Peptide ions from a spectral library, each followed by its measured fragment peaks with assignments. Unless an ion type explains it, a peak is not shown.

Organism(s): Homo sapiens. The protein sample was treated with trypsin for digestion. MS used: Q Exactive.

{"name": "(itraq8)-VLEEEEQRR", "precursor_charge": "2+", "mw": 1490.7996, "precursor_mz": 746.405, "data": {"112.0874": [122, "Imm-R-NH3"], "158.0926": [131, "y1-NH3"], "175.1189": [999, "y1"], "305.2085": [276, "whole tag"], "376.2865": [96, "a1"], "404.2777": [460, "b1"], "517.3616": [118, "b2"], "737.8876": [216, "p-NH3++"], "904.4861": [83, "b5"], "1317.6854": [65, "b8"]}}
Assignment confidence: 99%

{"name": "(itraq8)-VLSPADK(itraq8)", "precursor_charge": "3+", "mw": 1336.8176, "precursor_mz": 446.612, "data": {"141.1022": [379, "PA-CO internal"], "157.0972": [110, "SP-CO internal"], "167.0821": [16, "SP-H2O internal"], "169.0973": [184, "PA internal"], "183.1127": [43, "LS-H2O internal"], "185.0924": [68, "SP internal"], "201.1238": [19, "LS internal"], "256.1289": [18, "SPA internal"], "284.1239": [108, "PAD internal"], "305.2091": [274, "whole tag"], "367.7199": [178, "y4++"], "376.2840": [187, "a1"], "404.2779": [999, "b1"], "451.3148": [500, "y1"], "489.3645": [65, "a2"], "517.3618": [321, "b2"], "566.3419": [338, "y2"], "576.4038": [52, "a3"], "586.3844": [305, "b3-H2O"], "604.3950": [146, "b3"], "637.3798": [311, "y3"], "669.4164": [98, "p++"], "734.4316": [92, "y4"]}}
Assignment confidence: 99%

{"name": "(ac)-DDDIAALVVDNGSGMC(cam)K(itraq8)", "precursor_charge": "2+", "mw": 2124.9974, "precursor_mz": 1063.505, "data": {"158.0437": [50, "b1"], "185.1279": [35, "IA internal"], "231.0617": [232, "DD internal"], "256.1652": [46, "IAA internal"], "273.0709": [113, "b2"], "284.1969": [31, "ALV internal"], "360.1024": [32, "a3"], "370.0870": [36, "b3-H2O"], "388.0984": [491, "b3"], "451.3160": [127, "y1"], "473.1866": [316, "a4"], "483.1684": [45, "b4-H2O"], "501.1820": [786, "b4"], "554.2092": [60, "b5-H2O"], "572.2188": [999, "b5"], "611.3427": [113, "y2"], "643.2587": [546, "b6"], "756.3397": [49, "b7"], "799.4118": [37, "y4"], "886.4437": [36, "y5"], "943.4661": [27, "y6"], "1057.5181": [37, "y7"], "1172.5260": [46, "y8"], "1271.5950": [55, "y9"]}}
Assignment confidence: 99%

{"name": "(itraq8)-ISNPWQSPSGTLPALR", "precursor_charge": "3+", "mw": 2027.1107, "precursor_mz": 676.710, "data": {"101.0714": [118, "Imm-Q"], "158.0923": [141, "y1-NH3"], "159.0916": [224, "Imm-W"], "175.1191": [757, "y1"], "271.1760": [109, "y2-NH3"], "288.2032": [999, "y2"], "390.3004": [132, "a1"], "418.2936": [862, "b1"], "439.2672": [94, "y4-NH3"], "456.2969": [188, "y4"], "487.3151": [160, "b2-H2O"], "505.3264": [264, "b2"], "601.3626": [108, "b3-H2O"], "619.3684": [933, "b3"], "727.4437": [114, "y7"], "814.4835": [155, "y8"], "911.5325": [372, "y9"], "998.5616": [281, "y10"], "1126.6282": [93, "y11"]}}
Assignment confidence: 99%

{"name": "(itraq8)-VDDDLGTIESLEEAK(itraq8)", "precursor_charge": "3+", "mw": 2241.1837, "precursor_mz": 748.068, "data": {"102.0553": [180, "Imm-E"], "305.2093": [355, "whole tag"], "404.2779": [378, "b1"], "451.3152": [999, "y1"], "519.3038": [209, "b2"], "522.3534": [561, "y2"], "633.3886": [125, "y3-H2O"], "634.3259": [167, "b3"], "651.3943": [323, "y3"], "780.4407": [306, "y4"], "862.4423": [329, "b5"], "919.4653": [330, "b6"], "1002.5019": [680, "b7-H2O"], "1020.5113": [373, "b7"]}}
Assignment confidence: 99%